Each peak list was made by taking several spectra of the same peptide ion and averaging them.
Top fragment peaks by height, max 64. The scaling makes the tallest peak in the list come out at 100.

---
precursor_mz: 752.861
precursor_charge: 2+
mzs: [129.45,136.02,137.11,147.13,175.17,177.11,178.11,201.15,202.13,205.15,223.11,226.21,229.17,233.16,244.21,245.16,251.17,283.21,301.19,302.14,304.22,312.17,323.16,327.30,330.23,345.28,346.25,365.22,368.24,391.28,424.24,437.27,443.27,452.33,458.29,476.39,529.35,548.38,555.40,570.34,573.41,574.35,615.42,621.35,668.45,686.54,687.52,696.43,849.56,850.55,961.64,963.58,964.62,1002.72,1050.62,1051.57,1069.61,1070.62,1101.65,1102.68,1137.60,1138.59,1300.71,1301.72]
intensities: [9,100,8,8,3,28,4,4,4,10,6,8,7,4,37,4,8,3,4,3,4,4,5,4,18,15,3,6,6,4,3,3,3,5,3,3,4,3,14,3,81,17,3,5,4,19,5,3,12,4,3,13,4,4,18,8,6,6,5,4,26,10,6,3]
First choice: GFYSSNYLPMTPK (confident, 99%)
Elemental formula: C70H101N15O20S
Intensity explained: 72%
Bonds covered: 11 of 12
Marked peaks: 136.02 immonium Y, 147.13 y1, 177.11 a2, 205.15 b2, 226.21 y2-H2O, 244.21 y2, 327.30 y3-H2O, 345.28 y3, 368.24 b3, 437.27 b4-H2O, 458.29 y4-H2O, 476.39 y4, 555.40 y5-H2O, 573.41 y5, 574.35 y5 isotope, 668.45 y6-H2O, 686.54 y6, 687.52 y6 isotope, 849.56 y7, 850.55 y7 isotope, 963.58 y8, 964.62 y8 isotope, 1050.62 y9, 1051.57 y9 isotope, 1137.60 y10, 1138.59 y10 isotope, 1300.71 y11, 1301.72 y11 isotope

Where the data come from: The sample originates from Zea mays. The technique used to fragment the peptides was HCD. Expect fragment mass errors of up to 0.5 m/z.